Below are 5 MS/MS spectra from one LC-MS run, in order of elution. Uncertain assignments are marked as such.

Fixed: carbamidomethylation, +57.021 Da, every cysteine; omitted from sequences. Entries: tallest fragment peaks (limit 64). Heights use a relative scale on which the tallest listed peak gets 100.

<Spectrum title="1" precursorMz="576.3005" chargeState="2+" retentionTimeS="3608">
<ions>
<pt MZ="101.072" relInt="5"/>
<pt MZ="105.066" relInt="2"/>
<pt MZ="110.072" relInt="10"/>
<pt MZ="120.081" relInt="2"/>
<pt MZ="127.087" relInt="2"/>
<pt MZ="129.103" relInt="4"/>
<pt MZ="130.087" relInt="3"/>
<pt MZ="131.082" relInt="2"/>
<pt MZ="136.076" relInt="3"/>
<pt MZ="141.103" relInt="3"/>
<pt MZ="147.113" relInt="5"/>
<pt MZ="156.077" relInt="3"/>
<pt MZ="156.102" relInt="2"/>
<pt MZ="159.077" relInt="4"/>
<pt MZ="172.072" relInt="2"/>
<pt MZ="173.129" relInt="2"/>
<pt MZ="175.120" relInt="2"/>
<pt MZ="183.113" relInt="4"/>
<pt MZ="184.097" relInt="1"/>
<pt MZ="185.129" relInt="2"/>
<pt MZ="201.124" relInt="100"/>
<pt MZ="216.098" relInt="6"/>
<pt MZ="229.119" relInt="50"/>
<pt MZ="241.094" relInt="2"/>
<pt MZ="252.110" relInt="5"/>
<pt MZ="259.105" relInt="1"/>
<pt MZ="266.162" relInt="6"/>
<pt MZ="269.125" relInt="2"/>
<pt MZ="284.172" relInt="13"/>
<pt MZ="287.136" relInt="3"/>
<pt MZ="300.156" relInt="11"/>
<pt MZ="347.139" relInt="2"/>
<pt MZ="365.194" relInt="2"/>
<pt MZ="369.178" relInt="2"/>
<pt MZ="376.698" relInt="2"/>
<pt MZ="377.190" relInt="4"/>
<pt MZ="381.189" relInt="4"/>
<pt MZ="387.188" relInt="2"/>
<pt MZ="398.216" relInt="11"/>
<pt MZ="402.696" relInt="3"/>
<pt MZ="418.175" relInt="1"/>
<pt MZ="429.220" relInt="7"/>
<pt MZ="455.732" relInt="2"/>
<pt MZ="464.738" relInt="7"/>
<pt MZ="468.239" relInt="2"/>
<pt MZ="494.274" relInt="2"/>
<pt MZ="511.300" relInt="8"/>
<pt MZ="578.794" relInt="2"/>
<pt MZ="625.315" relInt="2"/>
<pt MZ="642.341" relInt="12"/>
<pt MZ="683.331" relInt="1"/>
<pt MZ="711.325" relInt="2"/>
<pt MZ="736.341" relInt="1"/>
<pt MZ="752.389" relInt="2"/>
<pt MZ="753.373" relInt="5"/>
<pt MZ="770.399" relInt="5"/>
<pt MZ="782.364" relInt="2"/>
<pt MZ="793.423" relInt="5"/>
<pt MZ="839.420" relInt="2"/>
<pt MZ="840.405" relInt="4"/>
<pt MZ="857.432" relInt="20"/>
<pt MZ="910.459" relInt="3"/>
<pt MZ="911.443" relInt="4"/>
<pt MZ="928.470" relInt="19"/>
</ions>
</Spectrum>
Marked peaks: nothing assigned
Possible identities: no confident match

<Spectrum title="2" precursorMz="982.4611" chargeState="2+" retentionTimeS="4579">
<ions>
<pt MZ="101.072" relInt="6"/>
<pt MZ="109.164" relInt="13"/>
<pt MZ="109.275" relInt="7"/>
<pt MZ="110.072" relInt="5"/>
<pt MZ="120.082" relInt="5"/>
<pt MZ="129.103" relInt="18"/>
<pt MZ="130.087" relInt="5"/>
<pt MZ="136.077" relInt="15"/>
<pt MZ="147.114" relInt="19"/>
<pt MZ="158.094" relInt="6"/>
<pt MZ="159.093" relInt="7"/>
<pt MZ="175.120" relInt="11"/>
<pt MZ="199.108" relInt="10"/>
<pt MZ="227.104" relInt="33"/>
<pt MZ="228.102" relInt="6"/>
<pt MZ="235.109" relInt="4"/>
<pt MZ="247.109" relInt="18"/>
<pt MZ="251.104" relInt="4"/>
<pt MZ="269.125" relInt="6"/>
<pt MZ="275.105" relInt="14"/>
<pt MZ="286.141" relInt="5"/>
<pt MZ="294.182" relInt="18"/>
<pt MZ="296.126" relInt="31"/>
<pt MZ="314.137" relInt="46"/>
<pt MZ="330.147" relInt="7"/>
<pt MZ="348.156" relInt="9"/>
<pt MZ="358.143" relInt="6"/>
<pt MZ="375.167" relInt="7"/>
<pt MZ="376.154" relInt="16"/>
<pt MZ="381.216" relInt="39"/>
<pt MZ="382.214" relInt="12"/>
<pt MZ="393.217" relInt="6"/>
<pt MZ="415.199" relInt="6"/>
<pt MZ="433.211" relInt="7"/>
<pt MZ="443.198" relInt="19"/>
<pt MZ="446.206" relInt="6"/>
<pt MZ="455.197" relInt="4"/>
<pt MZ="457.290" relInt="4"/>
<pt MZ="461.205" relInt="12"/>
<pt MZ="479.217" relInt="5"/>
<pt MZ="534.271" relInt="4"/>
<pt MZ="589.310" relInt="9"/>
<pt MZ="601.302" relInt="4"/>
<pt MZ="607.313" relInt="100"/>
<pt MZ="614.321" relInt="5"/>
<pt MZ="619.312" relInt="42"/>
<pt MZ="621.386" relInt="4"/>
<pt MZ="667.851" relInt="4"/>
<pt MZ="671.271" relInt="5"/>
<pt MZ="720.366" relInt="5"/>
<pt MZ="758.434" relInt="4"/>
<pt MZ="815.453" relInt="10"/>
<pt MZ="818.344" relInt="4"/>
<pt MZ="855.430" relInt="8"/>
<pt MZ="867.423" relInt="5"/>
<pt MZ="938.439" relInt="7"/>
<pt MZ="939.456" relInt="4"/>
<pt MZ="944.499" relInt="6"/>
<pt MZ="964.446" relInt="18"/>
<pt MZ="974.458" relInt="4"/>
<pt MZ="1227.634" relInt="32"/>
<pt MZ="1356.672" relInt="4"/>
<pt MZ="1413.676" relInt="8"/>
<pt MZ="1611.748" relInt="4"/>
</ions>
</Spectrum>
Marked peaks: 175.120 (y1 +R) | 758.434 (y6) | 815.453 (y7 +G) | 944.499 (y8 +E) | 1227.634 (y10 +PW) | 614.321 (y10^2) | 1356.672 (y11 +E) | 251.104 (b2 +YS) | 158.094 (y1-17) | 101.072 (immonium Q) | 110.072 (immonium H) | 136.077 (immonium Y) | 159.093 (immonium W)
Possible identities: {"YSGNQGEPWEGHGYILR with an M+1 precursor": "medium", "YSGN(deam)QGEPWEGHGYILR": "very low", "YSGNQ(deam)GEPWEGHGYILR": "very low"}
The 1 Da shift has two readings: isotope or deamidation.

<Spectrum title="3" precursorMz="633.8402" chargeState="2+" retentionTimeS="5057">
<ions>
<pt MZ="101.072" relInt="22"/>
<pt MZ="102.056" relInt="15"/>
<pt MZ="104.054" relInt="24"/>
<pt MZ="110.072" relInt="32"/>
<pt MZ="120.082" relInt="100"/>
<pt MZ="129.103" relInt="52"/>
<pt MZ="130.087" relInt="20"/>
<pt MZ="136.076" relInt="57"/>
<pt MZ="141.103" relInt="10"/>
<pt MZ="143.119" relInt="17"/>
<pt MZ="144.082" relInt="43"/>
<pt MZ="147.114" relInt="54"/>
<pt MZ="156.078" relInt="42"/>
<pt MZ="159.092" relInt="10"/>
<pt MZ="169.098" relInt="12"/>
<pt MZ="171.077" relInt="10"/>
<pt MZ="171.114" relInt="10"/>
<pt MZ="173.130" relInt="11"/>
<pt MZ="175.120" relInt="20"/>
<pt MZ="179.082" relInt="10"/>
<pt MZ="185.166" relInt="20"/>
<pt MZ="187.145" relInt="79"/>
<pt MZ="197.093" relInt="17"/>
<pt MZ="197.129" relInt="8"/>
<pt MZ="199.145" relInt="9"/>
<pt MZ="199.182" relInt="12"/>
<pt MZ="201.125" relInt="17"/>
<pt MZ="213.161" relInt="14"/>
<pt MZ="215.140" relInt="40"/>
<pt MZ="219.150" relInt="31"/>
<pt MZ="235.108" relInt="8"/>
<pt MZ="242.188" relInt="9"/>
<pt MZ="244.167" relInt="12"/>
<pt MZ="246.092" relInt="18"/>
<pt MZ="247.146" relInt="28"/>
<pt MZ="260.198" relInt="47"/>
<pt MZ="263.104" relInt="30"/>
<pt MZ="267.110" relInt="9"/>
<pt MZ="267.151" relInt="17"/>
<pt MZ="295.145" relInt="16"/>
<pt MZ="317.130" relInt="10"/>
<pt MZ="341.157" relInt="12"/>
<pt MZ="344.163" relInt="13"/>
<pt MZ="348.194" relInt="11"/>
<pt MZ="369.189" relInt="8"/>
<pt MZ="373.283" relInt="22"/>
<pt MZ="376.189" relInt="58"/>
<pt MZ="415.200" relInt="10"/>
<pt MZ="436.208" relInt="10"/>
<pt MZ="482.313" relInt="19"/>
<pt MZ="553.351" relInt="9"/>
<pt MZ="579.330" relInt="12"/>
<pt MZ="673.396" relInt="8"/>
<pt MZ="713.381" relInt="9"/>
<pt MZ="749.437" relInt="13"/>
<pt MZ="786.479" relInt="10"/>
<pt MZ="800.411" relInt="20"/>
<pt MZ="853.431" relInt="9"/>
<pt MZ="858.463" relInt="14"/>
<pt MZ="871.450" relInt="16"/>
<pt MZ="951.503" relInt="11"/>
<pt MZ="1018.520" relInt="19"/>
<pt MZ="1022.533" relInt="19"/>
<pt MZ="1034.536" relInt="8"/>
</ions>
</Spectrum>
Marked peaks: 175.120 (y1 +R) | 482.313 (y4 +PPI) | 553.351 (y5 +A) | 713.381 (y6 +C) | 800.411 (y7 +S) | 871.450 (y8 +A) | 1018.520 (y9 +F) | 247.146 (b2 +VF) | 219.150 (a2) | 120.082 (immonium F)
Possible identities: {"VFFASCAPPIR with an M+2 precursor": "fairly high"}

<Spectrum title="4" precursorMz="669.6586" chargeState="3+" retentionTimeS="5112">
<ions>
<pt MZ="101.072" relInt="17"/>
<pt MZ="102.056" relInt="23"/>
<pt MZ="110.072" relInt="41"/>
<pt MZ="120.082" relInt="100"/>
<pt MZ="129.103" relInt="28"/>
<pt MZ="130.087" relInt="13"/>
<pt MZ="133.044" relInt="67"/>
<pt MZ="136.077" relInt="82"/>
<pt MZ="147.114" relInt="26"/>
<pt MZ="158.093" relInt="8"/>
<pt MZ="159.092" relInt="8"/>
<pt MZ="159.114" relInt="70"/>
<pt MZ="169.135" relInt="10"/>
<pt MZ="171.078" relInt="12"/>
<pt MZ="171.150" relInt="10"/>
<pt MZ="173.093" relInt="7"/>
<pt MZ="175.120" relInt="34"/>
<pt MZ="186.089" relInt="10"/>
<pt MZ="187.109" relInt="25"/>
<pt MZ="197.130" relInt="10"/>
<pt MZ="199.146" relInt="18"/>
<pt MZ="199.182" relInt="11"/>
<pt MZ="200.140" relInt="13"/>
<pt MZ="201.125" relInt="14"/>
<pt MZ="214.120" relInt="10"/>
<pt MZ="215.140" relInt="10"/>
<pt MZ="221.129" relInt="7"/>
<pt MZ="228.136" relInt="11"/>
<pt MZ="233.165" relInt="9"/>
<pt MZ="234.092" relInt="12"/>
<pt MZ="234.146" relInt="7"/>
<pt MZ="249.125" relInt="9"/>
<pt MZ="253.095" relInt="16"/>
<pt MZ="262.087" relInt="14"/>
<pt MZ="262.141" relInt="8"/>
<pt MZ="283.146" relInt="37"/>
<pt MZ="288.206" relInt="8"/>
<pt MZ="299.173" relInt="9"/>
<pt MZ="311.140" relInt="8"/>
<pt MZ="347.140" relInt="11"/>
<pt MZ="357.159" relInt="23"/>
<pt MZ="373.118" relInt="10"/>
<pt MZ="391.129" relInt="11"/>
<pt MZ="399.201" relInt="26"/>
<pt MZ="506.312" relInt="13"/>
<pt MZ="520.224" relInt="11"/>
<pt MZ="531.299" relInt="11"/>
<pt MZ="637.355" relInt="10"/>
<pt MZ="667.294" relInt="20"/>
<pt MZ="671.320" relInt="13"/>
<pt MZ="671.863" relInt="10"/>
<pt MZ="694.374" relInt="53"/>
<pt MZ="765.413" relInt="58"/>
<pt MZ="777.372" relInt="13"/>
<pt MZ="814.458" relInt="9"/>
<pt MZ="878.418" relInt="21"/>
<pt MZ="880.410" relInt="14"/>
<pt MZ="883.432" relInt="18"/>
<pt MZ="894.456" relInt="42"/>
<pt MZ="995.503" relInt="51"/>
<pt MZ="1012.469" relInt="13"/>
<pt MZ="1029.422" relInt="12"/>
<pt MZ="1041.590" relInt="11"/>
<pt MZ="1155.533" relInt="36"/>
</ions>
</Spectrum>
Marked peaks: 147.114 (y1 +K) | 262.141 (y2 +D) | 399.201 (y3 +H) | 883.432 (y7) | 1012.469 (y8 +E) | 357.159 (b3 +CPV) | 520.224 (b4 +Y) | 667.294 (b5 +F) | 880.410 (b7 +VN) | 129.103 (y1-18) | 130.087 (y1-17) | 133.044 (a1) | 101.072 (immonium Q) | 102.056 (immonium E) | 110.072 (immonium H) | 120.082 (immonium F) | 136.077 (immonium Y)
Possible identities: {"CPVYFVNIENEQIHDK with an M+2 precursor": "high"}

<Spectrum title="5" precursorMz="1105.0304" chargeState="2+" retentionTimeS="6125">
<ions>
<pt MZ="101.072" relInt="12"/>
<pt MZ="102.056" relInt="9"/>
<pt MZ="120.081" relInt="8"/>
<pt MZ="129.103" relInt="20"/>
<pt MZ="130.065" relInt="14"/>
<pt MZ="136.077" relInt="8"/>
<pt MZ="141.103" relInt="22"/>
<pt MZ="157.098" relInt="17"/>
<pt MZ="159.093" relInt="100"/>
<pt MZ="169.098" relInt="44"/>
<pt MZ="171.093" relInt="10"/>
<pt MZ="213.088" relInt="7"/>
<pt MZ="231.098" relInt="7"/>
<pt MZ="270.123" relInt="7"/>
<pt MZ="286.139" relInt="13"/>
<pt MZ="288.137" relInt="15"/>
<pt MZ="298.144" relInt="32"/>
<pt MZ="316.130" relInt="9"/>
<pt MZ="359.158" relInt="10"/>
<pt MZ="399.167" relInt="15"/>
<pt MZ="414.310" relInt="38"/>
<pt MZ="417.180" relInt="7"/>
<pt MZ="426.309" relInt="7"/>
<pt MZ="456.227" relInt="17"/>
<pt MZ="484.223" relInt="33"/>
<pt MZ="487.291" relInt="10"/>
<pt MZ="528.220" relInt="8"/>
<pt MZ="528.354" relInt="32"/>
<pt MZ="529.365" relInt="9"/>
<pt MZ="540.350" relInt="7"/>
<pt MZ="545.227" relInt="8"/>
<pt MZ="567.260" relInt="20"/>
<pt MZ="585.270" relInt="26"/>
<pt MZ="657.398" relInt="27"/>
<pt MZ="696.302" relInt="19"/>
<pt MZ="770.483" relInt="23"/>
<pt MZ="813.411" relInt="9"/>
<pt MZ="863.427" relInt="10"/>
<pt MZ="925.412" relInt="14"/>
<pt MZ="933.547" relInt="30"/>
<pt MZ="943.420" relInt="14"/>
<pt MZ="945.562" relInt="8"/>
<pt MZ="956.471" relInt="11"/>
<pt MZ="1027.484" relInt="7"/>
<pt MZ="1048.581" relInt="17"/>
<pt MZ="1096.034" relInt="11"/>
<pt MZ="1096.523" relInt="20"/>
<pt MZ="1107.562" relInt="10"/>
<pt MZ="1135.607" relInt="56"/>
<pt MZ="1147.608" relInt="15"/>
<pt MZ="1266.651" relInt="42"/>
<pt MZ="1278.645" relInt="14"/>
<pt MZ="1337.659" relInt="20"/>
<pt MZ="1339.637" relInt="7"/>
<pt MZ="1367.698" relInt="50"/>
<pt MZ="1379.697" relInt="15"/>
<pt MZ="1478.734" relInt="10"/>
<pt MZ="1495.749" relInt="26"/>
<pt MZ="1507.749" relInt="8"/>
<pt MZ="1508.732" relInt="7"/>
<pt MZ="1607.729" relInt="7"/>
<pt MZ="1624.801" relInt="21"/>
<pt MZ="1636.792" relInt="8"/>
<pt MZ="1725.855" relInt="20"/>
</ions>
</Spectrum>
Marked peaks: 1135.607 (y10) | 129.103 (y1-18) | 943.420 (b18-18^2) | 102.056 (a1) | 231.098 (a2) | 101.072 (immonium Q)
Possible identities: {"Q(deam)EAAQAAAMAEKM(ox)AAQREASK with an M+1 precursor": "very low", "QEAAQAAAMAEKM(ox)AAQ(deam)REASK with an M+1 precursor": "very low", "QEAAQ(deam)AAAMAEKM(ox)AAQREASK with an M+1 precursor": "very low", "QEAAQAAAMAEKM(ox)AAQREASK with an M+2 precursor": "very low"}
The 1 Da shift has two readings: isotope or deamidation.

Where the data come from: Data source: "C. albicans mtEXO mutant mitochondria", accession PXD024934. Species of origin: Candida albicans. Sample conditions: material: isolated mitochondria; extract: FASP trypsin digest. Digestion was done with trypsin. Spectra were recorded on LTQ Orbitrap Elite using HCD fragmentation.